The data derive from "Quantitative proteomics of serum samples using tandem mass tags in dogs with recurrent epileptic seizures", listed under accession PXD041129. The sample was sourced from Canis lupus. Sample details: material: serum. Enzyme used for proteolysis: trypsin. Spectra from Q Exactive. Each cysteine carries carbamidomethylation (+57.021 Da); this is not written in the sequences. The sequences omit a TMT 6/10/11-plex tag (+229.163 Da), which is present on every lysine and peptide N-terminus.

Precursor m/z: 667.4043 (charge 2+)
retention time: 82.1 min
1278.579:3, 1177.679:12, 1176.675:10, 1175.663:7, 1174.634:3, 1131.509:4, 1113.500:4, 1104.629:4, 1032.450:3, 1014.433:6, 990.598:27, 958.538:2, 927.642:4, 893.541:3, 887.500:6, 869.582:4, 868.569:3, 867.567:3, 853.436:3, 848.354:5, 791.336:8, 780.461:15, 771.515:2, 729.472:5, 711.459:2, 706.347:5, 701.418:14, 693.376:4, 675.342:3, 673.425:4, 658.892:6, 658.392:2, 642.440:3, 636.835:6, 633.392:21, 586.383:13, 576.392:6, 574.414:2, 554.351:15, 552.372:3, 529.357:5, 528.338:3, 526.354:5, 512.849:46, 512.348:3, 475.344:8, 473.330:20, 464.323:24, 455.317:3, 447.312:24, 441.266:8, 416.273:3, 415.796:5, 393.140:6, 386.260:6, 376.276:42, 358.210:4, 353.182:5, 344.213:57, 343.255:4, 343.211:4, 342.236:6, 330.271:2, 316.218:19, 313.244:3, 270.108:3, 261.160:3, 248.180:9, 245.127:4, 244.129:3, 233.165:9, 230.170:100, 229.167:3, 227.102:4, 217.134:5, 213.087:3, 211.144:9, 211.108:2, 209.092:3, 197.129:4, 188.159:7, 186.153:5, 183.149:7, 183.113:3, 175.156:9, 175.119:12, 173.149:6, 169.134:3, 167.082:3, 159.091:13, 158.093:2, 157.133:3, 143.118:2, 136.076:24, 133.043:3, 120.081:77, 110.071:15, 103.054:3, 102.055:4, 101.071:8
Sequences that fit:
1. NPLFWAK [99%]
Modifications: only the fixed ones
Molecular formula: C60[13C]8H102N12[15N]2O13
Theoretical neutral mass: 1332.7960 Da
Error: -1.5 ppm
Intensity explained: 49%
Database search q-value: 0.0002
Observed mass: 1332.794 Da
Residues whose order the peaks leave open: none
Identified fragments:
m/z 376.276: y1
m/z 447.312: y2
m/z 633.392: y3
m/z 780.461: y4
m/z 893.541: y5
m/z 990.598: y6
m/z 344.213: b1
m/z 441.266: b2
m/z 554.351: b3
m/z 701.418: b4
m/z 887.500: b5
m/z 958.538: b6
m/z 316.218: a1
m/z 526.354: a3
m/z 673.425: a4
m/z 658.892: precursor-NH3 2+
m/z 358.210: internal PLF
m/z 120.081: imm. F
m/z 159.091: imm. W
m/z 230.170: intact tag